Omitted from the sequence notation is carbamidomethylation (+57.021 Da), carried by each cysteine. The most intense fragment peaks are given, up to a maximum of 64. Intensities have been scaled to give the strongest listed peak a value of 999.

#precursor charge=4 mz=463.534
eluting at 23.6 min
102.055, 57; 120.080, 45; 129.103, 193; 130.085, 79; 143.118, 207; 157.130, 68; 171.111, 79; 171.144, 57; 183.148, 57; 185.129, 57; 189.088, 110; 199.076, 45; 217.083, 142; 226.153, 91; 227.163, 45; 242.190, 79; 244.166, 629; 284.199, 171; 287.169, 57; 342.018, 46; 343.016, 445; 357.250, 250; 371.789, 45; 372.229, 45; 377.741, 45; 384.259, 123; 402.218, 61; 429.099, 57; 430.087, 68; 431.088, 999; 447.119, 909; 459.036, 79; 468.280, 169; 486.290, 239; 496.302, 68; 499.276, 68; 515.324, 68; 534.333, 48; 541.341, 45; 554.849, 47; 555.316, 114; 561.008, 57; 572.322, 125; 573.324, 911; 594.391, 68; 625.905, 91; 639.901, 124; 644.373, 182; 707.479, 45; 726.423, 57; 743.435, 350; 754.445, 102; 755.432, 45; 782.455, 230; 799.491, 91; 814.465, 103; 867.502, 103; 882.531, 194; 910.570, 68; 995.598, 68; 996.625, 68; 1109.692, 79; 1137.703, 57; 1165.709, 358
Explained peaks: y2 +PK 244.166, y3 +L 357.250, y4 +E 486.290, y5 +S 573.324, y5²⁺ 287.169, y7 +GL 743.435, y15³⁺ 561.008, b2 +GL 171.111, b3 +I 284.199, b5 +KC 572.322, b7 +PI 782.455, b10²⁺ +KVV 554.849, b11 +G 1165.709, b12²⁺ +L 639.901, y1-H2O 129.103, y1-NH3 130.085, y2-H2O 226.153, y4-H2O 468.280, y5-H2O 555.316, b9-H2O²⁺ 496.302, a2 143.118, prec-H2O⁴⁺ 459.036, SE-CO internal 189.088, SE internal 217.083, KVVG internal 384.259, IKC internal 402.218, immonium E 102.055
First choice: GLIKCPIKVVGLSELPK
Confidence in the match: very high
Modifications: only the fixed ones | Molecular formula: C85H151N21O22S | Monoisotopic mass: 1850.1063 Da | Share of listed intensity explained: 52% | Order not shown by the fragments: G1-L2, K4-C5, P6-I7, K8-V10, P16-K17

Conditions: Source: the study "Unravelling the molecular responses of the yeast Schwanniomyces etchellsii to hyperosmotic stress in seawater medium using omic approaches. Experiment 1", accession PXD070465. The sample: organism: Schwanniomyces etchellsii; strain: CECT 11406; material: yeast cells. Proteolysis: trypsin. Instrument = TripleTOF 6600+.